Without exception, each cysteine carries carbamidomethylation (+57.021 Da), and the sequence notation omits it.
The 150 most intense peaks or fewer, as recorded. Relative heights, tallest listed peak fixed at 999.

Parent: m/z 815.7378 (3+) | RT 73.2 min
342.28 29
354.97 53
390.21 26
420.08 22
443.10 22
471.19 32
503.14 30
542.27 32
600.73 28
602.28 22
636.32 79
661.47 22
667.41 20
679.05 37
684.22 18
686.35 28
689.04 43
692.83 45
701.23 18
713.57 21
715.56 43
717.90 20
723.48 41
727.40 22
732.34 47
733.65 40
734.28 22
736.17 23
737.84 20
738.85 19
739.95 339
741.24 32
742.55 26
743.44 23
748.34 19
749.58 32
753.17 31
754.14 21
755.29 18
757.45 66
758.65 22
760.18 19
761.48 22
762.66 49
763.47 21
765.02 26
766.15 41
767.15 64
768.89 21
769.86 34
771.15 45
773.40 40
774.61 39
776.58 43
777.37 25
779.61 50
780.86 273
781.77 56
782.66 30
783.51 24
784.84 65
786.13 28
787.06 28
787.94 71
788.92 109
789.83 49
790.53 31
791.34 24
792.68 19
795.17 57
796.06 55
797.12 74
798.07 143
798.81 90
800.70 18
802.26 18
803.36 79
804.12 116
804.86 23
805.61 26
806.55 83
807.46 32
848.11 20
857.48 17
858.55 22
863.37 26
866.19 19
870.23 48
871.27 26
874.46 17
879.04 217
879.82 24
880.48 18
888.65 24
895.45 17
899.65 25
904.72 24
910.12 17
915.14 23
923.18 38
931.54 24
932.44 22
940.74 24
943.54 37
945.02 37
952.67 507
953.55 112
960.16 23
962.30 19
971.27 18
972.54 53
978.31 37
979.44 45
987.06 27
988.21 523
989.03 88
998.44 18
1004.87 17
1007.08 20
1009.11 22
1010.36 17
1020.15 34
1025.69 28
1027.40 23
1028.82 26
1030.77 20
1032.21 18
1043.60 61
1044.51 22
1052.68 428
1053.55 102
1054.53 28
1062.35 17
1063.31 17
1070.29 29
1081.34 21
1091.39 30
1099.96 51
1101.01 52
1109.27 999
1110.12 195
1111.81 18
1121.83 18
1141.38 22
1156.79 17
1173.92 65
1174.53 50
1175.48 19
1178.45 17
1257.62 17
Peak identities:
mz,ion
342.28,b3
471.19,b4
542.27,b5
732.34,y6
739.95,y19³⁺
798.07,b14-H2O²⁺
879.04,y15²⁺
952.67,y16²⁺
988.21,y17²⁺
1052.68,y18²⁺
1109.27,y19²⁺
1174.53,b10
1175.48,b10 M+1
Proposed peptide: VELEAFENEIATHETTIEELK
Assignment confidence: almost certain, 99%
Modified residues: none | Chemical formula: C107H169N25O40 | Theoretical neutral mass: 2444.1959 Da | Explained intensity: 40% | Backbone bonds with an ion: 7 of 20 | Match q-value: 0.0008 | Observed mass: 2444.192 Da

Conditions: Enzymatic digestion was performed using trypsin. Fragmentation method: CID. Expect fragment mass errors of up to 0.5 m/z.